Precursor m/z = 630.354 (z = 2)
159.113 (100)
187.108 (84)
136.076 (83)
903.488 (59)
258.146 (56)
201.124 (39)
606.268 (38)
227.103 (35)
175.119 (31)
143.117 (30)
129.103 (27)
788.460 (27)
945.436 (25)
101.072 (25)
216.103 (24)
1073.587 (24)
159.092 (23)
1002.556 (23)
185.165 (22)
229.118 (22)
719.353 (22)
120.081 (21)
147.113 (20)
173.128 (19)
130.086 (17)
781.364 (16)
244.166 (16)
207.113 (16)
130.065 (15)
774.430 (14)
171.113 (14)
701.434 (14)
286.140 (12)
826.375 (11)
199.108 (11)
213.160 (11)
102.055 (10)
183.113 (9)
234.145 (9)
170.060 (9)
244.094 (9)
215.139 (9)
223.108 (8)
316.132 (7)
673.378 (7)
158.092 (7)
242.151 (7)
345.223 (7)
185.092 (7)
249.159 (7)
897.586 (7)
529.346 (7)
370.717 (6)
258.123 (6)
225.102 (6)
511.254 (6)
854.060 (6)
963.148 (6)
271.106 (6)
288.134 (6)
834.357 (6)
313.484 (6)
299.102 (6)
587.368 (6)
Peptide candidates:
* SVAVDSATAIVAR, 0.99
PTMs: none
Molecular formula: C53H94N16O19
Bond coverage: 8 of 12
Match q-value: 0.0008
Measured neutral mass: 1258.693 Da
Order not shown by the fragments: S1-V2, A7-T8, A9-I10, V11-A12
Ion assignments:
y1-NH3	158.092
a2	159.113
y1	175.119
b2	187.108
b3	258.146
internal AVD	286.140
y3	345.223
y5	529.346
y7	701.434
y8	788.460
y9	903.488
y10	1002.556
y11	1073.587

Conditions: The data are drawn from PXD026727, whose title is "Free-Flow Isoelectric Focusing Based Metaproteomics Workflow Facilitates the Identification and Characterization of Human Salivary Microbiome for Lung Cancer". A metaproteomics workflow combining differential centrifugation, filtration and free-flow isoelectric focusing (FFIEF) was developed to reduce host interference and enrich low-abundant bacteria in saliva. Pooled saliva microbiome samples from healthy subjects and lung cancer patients were fractionated into 8 FFIEF fractions and compared to characterise lung cancer-associated bacteria and functions. Enzyme: trypsin. MS instrument: Q Exactive Plus | fragmentation: HCD.